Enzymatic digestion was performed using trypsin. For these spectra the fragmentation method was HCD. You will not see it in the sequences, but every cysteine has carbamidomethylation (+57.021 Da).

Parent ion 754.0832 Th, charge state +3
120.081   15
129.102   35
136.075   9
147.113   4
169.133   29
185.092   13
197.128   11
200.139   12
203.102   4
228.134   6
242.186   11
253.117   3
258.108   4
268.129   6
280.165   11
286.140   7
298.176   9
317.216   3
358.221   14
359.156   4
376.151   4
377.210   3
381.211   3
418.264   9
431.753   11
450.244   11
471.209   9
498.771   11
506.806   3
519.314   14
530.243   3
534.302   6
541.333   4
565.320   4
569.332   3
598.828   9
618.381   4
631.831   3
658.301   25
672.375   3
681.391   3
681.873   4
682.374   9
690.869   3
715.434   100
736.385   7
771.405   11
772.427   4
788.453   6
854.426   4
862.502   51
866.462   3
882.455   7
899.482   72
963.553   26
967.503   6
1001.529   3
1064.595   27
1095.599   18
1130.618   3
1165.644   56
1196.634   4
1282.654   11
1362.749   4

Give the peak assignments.
147.11 -> y1 | 317.22 -> y3 | 418.26 -> y4 | 519.31 -> y5 | 618.38 -> y6 | 715.43 -> y7 | 358.22 -> y7++ | 862.50 -> y8 | 431.75 -> y8++ | 963.55 -> y9 | 1064.60 -> y10 | 1165.64 -> y11 | 681.39 -> y13++ | 242.19 -> b2 | 541.33 -> b5 | 899.48 -> b8 | 450.24 -> b8++ | 498.77 -> b9++ | 1095.60 -> b10 | 598.83 -> b11++ | 129.10 -> y1-H2O | 672.38 -> y13-H2O++ | 1001.53 -> y19-NH3++ | 377.21 -> b7-H2O++ | 882.46 -> b8-NH3 | 690.87 -> b13-H2O++ | 1130.62 -> parent++ | 169.13 -> int. PV-CO | 185.09 -> int. TT-H2O | 197.13 -> int. PV | 203.10 -> int. TT | 258.11 -> int. EQ | 280.17 -> int. PVT-H2O | 298.18 -> int. PVT | 359.16 -> int. TEQ | 530.24 -> int. PTTTE | 569.33 -> int. PVTTGL | 658.30 -> int. PTTTEQ | 120.08 -> F immonium

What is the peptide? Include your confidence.
KLPTTTEQPVTTTFPVTTGLK
Assignment confidence: 0.99

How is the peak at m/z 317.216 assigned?
m/z 317.216: y3, the last 3 residues (GLK), charge 1+.

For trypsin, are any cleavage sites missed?
Yes, 1: after K1.